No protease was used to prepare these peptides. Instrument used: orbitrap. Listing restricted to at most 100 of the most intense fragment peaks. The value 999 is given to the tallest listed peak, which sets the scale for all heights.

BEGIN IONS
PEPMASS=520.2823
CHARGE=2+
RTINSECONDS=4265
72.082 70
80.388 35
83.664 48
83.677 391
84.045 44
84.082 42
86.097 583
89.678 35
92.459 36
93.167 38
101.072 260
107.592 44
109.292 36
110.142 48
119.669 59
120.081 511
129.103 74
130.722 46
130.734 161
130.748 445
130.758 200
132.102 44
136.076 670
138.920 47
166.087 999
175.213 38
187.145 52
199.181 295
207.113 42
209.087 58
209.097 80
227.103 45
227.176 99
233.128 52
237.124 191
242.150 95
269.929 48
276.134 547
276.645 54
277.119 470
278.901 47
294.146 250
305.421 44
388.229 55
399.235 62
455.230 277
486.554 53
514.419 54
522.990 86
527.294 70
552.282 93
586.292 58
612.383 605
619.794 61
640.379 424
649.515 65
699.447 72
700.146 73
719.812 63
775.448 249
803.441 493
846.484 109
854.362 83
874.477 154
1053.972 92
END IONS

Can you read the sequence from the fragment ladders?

Charge 2+ and m/z 520.2823 put the neutral mass of the precursor at 1038.550 Da.

b ions, from the N-terminus, starting at a proton (1.007):
b ion 399.235: +398.228 = an unread stretch
b ion 527.294: +128.059 = Q
b ion 640.379: +113.085 = L/I
b ion 803.441: +163.062 = Y
b ion 874.477: +71.036 = A
The whole peptide (MH+ - H2O) lies 147.07 above the last b ion, matching F

These steps get as far as [gap 398.228]QLYAF, leaving the gaps open. Mass does not tell L from I, so L stands for either.

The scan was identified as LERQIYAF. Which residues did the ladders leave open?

Gap 398.228 -> LER (398.228)
Peptide mass: 1038.550 Da (calculated).

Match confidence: confident
Peak annotations: {"166.087": "y1", "136.076": "Imm-Y", "612.383": "a5", "86.097": "Imm-L/I", "120.081": "Imm-F", "803.441": "b6", "640.379": "b5", "455.230": "y7-NH3(2+)", "101.072": "Imm-Q", "775.448": "a6", "237.124": "y2", "874.477": "b7", "846.484": "a7", "242.150": "int QI", "527.294": "b4", "399.235": "b3", "84.045": "Imm-E-H2O"}